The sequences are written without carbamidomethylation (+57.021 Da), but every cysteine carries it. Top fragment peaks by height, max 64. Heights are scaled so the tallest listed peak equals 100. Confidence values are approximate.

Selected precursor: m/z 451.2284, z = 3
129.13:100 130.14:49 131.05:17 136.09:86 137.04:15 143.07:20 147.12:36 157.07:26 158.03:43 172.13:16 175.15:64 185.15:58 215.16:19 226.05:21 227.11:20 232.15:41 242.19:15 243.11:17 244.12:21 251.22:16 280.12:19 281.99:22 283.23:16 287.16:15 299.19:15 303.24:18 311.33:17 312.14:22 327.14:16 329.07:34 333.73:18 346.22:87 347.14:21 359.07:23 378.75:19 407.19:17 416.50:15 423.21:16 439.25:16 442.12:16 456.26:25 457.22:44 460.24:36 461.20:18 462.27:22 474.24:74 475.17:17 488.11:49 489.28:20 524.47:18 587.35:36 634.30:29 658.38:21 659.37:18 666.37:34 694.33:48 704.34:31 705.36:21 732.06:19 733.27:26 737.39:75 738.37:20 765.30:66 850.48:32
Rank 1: STDRYAALQNGR
Probability correct: 99%
Modifications: none
Calculated mass: 1350.6640 Da
Protein: Serine/threonine-protein kinase MARK1 (Mark1, O08678)
Location: 510-521
Protein's organism: Rattus norvegicus
Neutral mass: 1350.663 Da
Matched peaks: 346.22 y3+ | 136.09 imm. Y | 474.24 y4+ | 765.30 b7+ | 175.15 y1+ | 694.33 b6+ | 232.15 y2+ | 460.24 b4+ | 587.35 y5+ | 456.26 y4-H2O+ | 312.14 b5++ | 658.38 y6+ | 215.16 y2-NH3+ | 475.17 y4+ M+1

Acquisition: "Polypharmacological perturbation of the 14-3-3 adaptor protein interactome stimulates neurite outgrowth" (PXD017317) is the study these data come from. Taxon: Rattus norvegicus. Recorded for this sample: material: cortical neuron lysate; time: 7 days in vitro; extract: GST-14-3-3 epsilon pull-down. enzyme=trypsin. Instrument for these spectra: Orbitrap Fusion. Fragments were measured at unit resolution, so match them within 0.5 m/z.